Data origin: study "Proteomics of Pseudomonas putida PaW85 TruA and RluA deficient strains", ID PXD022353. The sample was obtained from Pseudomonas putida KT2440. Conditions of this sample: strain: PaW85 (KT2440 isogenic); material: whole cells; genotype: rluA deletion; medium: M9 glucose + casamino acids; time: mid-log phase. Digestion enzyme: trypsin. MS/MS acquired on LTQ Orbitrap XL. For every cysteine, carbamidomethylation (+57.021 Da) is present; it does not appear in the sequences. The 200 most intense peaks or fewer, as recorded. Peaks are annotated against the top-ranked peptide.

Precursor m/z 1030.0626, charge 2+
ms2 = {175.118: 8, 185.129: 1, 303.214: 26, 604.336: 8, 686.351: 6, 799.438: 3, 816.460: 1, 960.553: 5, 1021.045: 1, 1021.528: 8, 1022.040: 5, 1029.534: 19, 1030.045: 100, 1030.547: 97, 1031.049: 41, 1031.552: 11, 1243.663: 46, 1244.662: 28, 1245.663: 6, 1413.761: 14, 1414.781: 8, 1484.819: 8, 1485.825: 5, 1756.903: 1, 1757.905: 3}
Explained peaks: {"175.118": "y1 +R", "303.214": "y2 +K", "604.336": "y5 +SVD", "960.553": "y8 +LKD", "1243.663": "y11 +PAD", "1413.761": "y13 +GL", "1484.819": "y14 +A", "185.129": "b2 +AL", "816.460": "b8", "1756.903": "b17", "686.351": "b7-NH3", "799.438": "b8-NH3", "1021.045": "prec-H2O++", "1021.528": "prec-NH3++", "1244.662": "y11 M+1", "1245.663": "y11 M+2", "1485.825": "y14 M+1", "1757.905": "b17 M+1"}
Peptide matches:
1. ALLNYAGLPADLKDSVDKR (90%)
Calculated mass: 2058.1110 Da
Backbone bonds with an ion: 8 of 18
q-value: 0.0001
From protein: Phosphoenolpyruvate synthase (ppsA, Q88L53)
Taxon: Pseudomonas putida
Observed mass: 2058.111 Da